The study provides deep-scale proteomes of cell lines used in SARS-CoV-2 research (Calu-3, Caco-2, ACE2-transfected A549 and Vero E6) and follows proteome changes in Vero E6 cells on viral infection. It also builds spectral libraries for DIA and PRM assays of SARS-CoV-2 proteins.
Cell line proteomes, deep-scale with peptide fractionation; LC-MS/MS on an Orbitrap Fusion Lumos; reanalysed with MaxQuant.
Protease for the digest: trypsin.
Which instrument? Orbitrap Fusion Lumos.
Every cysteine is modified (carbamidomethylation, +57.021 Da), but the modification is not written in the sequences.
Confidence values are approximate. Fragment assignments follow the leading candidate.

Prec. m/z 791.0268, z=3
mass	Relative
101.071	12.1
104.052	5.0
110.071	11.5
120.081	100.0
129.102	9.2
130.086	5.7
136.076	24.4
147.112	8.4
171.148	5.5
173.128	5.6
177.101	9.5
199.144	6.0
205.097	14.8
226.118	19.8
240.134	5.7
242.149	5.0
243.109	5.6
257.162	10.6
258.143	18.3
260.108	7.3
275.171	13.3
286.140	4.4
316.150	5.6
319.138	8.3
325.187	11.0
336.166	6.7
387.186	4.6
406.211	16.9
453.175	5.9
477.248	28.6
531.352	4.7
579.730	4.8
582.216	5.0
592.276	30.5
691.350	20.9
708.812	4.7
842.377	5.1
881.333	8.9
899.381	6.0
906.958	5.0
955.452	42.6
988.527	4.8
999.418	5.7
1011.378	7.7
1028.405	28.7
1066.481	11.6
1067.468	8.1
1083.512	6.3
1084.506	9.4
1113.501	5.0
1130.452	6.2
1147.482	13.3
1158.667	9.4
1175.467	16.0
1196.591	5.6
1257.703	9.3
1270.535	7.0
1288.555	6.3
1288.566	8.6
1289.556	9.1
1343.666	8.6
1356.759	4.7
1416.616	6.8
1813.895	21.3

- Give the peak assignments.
  147.112  y(1) +K
275.171  y(2) +Q
406.211  y(3) +M
477.248  y(4) +A
592.276  y(5) +D
691.350  y(6) +V
955.452  y(8) +YT
1083.512  y(9) +Q
1196.591  y(10) +L
1343.666  y(11) +F
205.097  b(2) +FG
319.138  b(3) +N
1028.405  b(9)
1175.467  b(10) +F
1288.555  b(11) +L
1416.616  b(12) +Q
708.812  b(12)^2+
129.102  y(1)-H2O
130.086  y(1)-NH3
257.162  y(2)-H2O
258.143  y(2)-NH3
1066.481  y(9)-NH3
1011.378  b(9)-NH3
579.730  b(10)-NH3^2+
1270.535  b(11)-H2O
177.101  a(2)
1147.482  a(10)
242.149  LQ internal
243.109  NQ internal
260.108  MQ internal
286.140  VDA internal
316.150  TVD internal
387.186  TVDA internal
453.175  EDAH internal
101.071  imm. Q
104.052  imm. M
110.071  imm. H
120.081  imm. F
136.076  imm. Y
1289.556  b(11) 13C

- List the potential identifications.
  FGNQEDAHEFLQYTVDAMQK (confidence 99%)

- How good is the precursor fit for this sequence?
  Calculation gives m/z 791.0268, hence an error of 0.0 ppm.

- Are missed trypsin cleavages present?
  None present.

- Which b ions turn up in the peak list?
  b2, b3, b9, b10, b11 and b12.